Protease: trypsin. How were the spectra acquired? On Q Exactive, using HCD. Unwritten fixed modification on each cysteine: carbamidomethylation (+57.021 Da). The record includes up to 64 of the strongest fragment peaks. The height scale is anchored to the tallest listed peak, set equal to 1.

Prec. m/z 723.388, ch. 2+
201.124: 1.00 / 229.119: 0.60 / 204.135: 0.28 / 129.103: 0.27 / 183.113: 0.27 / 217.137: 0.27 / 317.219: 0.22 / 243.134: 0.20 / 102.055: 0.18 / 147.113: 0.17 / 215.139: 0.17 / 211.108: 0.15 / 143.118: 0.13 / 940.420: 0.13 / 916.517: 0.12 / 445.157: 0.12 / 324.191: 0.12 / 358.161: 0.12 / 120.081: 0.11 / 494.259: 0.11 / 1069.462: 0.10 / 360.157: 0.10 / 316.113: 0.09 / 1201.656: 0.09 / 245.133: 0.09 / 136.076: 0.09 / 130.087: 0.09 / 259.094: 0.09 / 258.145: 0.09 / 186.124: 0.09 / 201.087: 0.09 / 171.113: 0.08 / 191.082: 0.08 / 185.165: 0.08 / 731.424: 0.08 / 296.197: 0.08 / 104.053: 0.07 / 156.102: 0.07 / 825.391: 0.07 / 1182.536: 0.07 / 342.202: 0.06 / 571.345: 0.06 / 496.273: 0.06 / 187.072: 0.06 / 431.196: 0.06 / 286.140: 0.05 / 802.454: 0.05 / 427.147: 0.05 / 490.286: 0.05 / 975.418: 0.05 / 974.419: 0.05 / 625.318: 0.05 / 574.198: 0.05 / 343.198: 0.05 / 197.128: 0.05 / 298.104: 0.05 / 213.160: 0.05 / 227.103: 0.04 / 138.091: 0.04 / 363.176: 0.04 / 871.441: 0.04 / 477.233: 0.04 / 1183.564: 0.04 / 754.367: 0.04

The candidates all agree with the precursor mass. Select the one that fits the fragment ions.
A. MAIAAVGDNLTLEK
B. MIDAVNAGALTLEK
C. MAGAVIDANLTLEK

Answer: B
Looking at matched b and y ions, we get 2 for A, 9 for B and 2 for C.

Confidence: confident
Fragment matches: immonium E at 102.055, immonium M at 104.053, y1-H2O at 129.103, y1-NH3 at 130.087, y1 at 147.113, a2 at 217.137, b2 at 245.133, y2-H2O at 258.145, b3 at 360.157, b4 at 431.196, y4 at 490.286, y7 at 731.424, b8-H2O at 754.367, y8 at 802.454, b9-H2O at 825.391, y9 at 916.517, y12 at 1201.656